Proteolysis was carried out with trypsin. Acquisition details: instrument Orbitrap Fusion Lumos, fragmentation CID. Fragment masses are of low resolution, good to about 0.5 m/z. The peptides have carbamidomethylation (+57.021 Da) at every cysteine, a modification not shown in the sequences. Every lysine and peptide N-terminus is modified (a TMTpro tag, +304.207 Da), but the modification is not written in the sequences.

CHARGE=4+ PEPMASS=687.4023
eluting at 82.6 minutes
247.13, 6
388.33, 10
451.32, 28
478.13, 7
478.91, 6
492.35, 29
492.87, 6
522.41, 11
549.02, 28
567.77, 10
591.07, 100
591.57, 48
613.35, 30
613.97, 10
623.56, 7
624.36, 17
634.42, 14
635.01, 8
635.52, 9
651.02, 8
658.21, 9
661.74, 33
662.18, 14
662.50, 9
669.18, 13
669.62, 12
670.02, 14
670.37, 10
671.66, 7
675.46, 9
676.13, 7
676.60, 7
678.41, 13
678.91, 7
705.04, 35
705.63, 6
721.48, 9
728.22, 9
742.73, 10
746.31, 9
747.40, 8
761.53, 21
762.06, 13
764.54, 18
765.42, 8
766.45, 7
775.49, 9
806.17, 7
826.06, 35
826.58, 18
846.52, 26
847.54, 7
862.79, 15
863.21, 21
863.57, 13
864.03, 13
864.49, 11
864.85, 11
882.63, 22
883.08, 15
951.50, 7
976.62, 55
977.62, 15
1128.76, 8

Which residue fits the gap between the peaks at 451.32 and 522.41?
The gap equals 71.09 and corresponds to alanine (A), which has a residue mass of 71.04.

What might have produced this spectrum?
SNTPAAHLEIKPDELAK
Confidence: 99%

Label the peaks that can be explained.
- 591.07: b11^3+
- 976.62: y6
- 826.06: y9^2+
- 705.04: b14^3+ or y7^2+
- 661.74: b13^3+ or b10-NH3^2+
- 613.35: b9^2+
- 492.35: b7^2+
- 451.32: y1
- 549.02: b8^2+
- 846.52: b6
- 882.63: y10^2+
- 761.53: y8^2+
- 764.54: y4
- 977.62: y6 13C
- 670.02: b10^2+
- 522.41: y2
- 742.73: b15^3+
- 775.49: b5
- 658.21: y12^3+
- 765.42: y4 13C
- 951.50: y11^2+
- 623.56: b12^3+
- 847.54: b6 13C

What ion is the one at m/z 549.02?
Ion: b8^2+. m/z: 549.02. Corresponds to the first 8 residues (SNTPAAHL), charge 2+.

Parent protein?
SPATS2-like protein (SPATS2L, Q9NUQ6), residues 199 to 215.

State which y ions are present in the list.
y1, y2, y4, y6, y8, y9, y10, y11 and y12.

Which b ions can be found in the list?
b5, b6, b7, b8, b9, b10, b11, b12 and b15.